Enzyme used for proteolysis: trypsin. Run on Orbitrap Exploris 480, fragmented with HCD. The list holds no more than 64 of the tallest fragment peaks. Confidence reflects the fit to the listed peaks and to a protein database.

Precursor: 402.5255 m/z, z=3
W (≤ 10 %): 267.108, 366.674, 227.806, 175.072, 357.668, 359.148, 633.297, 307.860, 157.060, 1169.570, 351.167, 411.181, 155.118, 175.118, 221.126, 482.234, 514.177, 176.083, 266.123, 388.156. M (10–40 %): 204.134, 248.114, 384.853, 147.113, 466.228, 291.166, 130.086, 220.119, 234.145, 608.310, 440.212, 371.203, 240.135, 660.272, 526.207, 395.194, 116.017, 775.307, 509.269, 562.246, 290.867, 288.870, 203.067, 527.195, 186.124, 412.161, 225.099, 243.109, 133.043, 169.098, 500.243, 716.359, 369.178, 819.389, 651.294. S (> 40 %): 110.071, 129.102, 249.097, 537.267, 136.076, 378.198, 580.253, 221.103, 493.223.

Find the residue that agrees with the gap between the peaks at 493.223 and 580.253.
That is a gap of 87.030, so it matches serine (S) (residue mass 87.032).

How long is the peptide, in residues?
12 residues long.

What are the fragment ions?
y1 +K at 147.11, y2 +G at 204.13, y3 +S at 291.17, y4 +S at 378.20, y5 +D at 493.22, y6 +S at 580.25, y7 +A at 651.29, y9 +PA at 819.39, y1-H2O at 129.10, y1-NH3 at 130.09, y2-H2O at 186.12, y6-H2O at 562.25, b3-H2O at 369.18, b4-H2O at 466.23, b5-H2O at 537.27, b6-H2O at 608.31, internal PAA at 240.14

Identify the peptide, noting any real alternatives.
* EEKPAASDSSGK	99%

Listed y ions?
y1, y2, y3, y4, y5, y6, y7 and y9.

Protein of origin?
TFG protein (Tfg, Q9Z1A1), residues 145 to 156.